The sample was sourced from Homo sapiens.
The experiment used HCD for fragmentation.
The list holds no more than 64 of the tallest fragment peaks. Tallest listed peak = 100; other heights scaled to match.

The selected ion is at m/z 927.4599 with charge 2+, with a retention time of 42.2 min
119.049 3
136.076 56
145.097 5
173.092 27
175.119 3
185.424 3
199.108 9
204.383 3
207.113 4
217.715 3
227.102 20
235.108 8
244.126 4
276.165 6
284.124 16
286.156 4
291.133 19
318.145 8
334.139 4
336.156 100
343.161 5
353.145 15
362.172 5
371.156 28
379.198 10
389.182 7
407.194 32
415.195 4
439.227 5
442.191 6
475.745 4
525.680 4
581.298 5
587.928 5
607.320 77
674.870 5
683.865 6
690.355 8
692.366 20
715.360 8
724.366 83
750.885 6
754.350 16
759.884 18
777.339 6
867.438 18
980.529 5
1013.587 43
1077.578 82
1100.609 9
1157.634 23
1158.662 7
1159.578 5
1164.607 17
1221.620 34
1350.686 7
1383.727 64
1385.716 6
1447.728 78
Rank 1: TAYAPEGSPILM(+15.99)PAYTR, very high, 99%
Monoisotopic mass: 1852.9029 Da
Matched intensity: 85%
Bond coverage: 14 of 16
Protein match: Oxaloacetate tautomerase FAHD1, mitochondrial (FAHD1, Q6P587)
Precursor neutral mass: 1852.905 Da
Order not fixed by the main ion series: T1-A2, P13-A14
What each peak is:
mz,ion
336.156,b3
724.366,y13^2+
1077.578,y9
1447.728,y13
607.320,y5
1383.727,y13-CH4SO
136.076,immonium Y
1221.620,y11
407.194,b4
371.156,int(PEGS)
173.092,b2
1157.634,y11-CH4SO
692.366,y13-CH4SO^2+
227.102,int(PE)
759.884,y14^2+
867.438,y7
1164.607,y10
754.350,y6
284.124,int(PEG)
379.198,a4
1100.609,y10-CH4SO
199.108,int(PE-CO)
690.355,y6-CH4SO
715.360,y13-H2O^2+
235.108,int(AY)
318.145,b3-H2O
1350.686,y12
389.182,b4-H2O
276.165,y2
777.339,b8
750.885,y14-H2O^2+
980.529,y8
145.097,a2
439.227,y3
207.113,int(AY-CO)
175.119,y1